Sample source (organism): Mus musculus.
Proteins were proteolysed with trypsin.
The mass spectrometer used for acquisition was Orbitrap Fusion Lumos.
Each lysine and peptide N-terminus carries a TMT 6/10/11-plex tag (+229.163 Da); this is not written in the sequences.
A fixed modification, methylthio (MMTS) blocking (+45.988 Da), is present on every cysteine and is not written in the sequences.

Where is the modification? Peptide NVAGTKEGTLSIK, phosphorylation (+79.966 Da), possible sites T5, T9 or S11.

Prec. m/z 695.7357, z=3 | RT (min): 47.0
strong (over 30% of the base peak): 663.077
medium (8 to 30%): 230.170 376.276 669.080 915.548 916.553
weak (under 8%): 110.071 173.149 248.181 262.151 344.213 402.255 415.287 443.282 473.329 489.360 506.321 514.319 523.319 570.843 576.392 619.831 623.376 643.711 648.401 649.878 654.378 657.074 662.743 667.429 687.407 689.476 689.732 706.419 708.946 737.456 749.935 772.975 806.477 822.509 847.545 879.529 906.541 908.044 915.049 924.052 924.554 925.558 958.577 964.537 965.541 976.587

Position of the modification: T5. Written out: NVAGT(+79.97)KEGTLSIK. A fit to y8^2 at 667.429, y6 at 847.545 and y7 at 976.587 is obtained with T5 and not with T9. The site that agrees with y3 at 576.392, y8^2 at 667.429 and y6 at 847.545 is T5 and not S11.

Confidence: very high, 99%
Marked peaks: y1 at 376.276; y2 at 489.360; y3 at 576.392; y4 at 689.476; y6 at 847.545; y7 at 976.587; y8^2 at 667.429; b1 at 344.213; b2 at 443.282; b3 at 514.319; b7^2 at 619.831; y7-18 at 958.577; y9-98^2 at 708.946; y10-98^2 at 737.456; y11-98^2 at 772.975; y12-98^2 at 822.509; b5-98 at 654.378; b6-98^2 at 506.321; b7-98^2 at 570.843; b9-98^2 at 649.878; b10-98^2 at 706.419; b11-98^2 at 749.935; b12-98^2 at 806.477; a2 at 415.287; precursor-98^3 at 663.077; precursor-18^3 at 689.732; cleaved tag at 230.170